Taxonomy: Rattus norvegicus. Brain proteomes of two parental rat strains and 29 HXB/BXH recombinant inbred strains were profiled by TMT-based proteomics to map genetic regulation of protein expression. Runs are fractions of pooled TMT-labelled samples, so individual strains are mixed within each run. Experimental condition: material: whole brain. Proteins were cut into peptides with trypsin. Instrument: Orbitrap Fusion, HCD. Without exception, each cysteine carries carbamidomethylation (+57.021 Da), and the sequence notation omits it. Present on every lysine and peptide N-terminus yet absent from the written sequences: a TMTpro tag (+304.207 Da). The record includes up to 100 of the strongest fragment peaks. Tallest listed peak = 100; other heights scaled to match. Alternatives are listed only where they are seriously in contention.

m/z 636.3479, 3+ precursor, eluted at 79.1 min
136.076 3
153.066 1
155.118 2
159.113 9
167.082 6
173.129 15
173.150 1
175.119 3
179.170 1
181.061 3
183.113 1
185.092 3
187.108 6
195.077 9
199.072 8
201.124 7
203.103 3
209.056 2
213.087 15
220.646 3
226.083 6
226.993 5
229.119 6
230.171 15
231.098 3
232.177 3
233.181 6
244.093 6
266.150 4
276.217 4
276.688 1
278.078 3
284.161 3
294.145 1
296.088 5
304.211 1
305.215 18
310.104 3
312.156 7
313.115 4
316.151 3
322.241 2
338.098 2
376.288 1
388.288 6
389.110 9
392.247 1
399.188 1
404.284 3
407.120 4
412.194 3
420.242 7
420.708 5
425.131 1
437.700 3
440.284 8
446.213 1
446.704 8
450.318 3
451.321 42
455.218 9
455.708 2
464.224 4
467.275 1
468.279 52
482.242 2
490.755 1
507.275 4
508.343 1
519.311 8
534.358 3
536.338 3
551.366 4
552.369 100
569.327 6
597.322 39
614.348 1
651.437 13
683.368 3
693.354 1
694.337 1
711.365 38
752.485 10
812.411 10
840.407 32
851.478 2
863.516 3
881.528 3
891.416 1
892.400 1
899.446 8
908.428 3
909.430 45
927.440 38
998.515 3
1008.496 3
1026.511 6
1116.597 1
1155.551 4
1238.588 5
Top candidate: YENESVETVTK
Match probability: 0.99
Molecular formula: C71[13C]14H137N15[15N]4O29; Calculated monoisotopic mass: 1906.0181 Da; Mass error: +2.0 ppm; Explained intensity: 73%; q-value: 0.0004; Organism: Rattus norvegicus; Residues whose order the peaks leave open: none
Fragment ions:
451.32,y1+
552.37,y2+
276.69,y2++
651.44,y3+
752.49,y4+
881.53,y5+
468.28,b1+
597.32,b2+
711.37,b3+
840.41,b4+
927.44,b5+
1026.51,b6+
1155.55,b7+
534.36,y2-H2O+
863.52,y5-H2O+
693.35,b3-H2O+
694.34,b3-NH3+
909.43,b5-H2O+
1008.50,b6-H2O+
1238.59,b8-H2O+
440.28,a1+
569.33,a2+
683.37,a3+
812.41,a4+
899.45,a5+
998.52,a6+
159.11,internal-SV-CO
173.13,internal-TV-CO
183.11,internal-TV-H2O
187.11,internal-SV
201.12,internal-TV
203.10,internal-ET-CO
213.09,internal-ET-H2O
226.08,internal-EN-H2O
229.12,internal-VE
231.10,internal-ET
244.09,internal-EN
316.15,internal-ESV
136.08,Imm-Y
305.22,whole tag